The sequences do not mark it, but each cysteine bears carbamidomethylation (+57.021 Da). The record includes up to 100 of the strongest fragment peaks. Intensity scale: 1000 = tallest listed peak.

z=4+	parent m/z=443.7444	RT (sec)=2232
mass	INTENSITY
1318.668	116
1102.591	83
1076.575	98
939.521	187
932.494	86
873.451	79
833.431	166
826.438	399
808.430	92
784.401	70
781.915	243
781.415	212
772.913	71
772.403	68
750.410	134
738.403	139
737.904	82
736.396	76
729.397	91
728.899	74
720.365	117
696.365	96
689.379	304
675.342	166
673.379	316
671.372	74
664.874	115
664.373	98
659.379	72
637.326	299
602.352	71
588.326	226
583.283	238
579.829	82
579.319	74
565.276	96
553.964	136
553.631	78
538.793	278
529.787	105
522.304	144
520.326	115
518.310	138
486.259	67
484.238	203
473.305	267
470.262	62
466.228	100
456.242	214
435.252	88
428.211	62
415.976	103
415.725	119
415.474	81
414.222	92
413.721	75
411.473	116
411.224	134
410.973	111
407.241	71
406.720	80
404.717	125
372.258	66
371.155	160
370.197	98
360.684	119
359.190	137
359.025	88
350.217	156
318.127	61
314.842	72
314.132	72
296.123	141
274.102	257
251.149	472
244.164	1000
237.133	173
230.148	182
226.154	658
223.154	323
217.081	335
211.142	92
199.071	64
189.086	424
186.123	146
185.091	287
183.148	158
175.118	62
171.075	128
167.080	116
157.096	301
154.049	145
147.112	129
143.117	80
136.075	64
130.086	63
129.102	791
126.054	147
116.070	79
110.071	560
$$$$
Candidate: LPSEGIVHLHSETKPK
Assignment confidence: near certain
Molecular formula: C79H130N22O24
Precursor error: -8.1 ppm
Source protein: Testis-expressed protein 9 (TEX9, Q8N6V9)
Protein positions: 91-106
Organism: Homo sapiens
Precursor neutral mass: 1770.948 Da
Order not fixed by the main ion series: none
Annotated peaks: H immonium (110.071) | y1-H2O+ (129.102) | y1-NH3+ (130.086) | y1+ (147.112) | a2+ (183.148) | b2+ (211.142) | y2-H2O+ (226.154) | y2+ (244.164) | SEG internal (274.102) | PSE-H2O internal (296.123) | PSE internal (314.132) | SET internal (318.127) | IVH internal (350.217) | ETK internal (359.190) | PSEG internal (371.155) | y3+ (372.258) | y7-H2O++ (404.717) | y7++ (413.721) | y15++++ (415.474) | y15++++ M+1 (415.725) | y15++++ M+2 (415.976) | a5+ (456.242) | b5-H2O+ (466.228) | y8++ (470.262) | y4+ (473.305) | b5+ (484.238) | y9-H2O++ (529.787) | y9++ (538.793) | y15+++ (553.631) | y15+++ M+1 (553.964) | y10++ (588.326) | y5+ (602.352) | y12-H2O++ (664.373) | y12-H2O++ M+1 (664.874) | y6-H2O+ (671.372) | y12++ (673.379) | y6+ (689.379) | y13-H2O++ (728.899) | y13-H2O++ M+1 (729.397) | y13++ (737.904) | y13++ M+1 (738.403) | y14-H2O++ (772.403) | y14++ (781.415) | y14++ M+1 (781.915) | y7-H2O+ (808.430) | y7+ (826.438) | y8+ (939.521) | y9+ (1076.575)

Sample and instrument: Taxonomy: Homo sapiens. The technique used to fragment the peptides was HCD.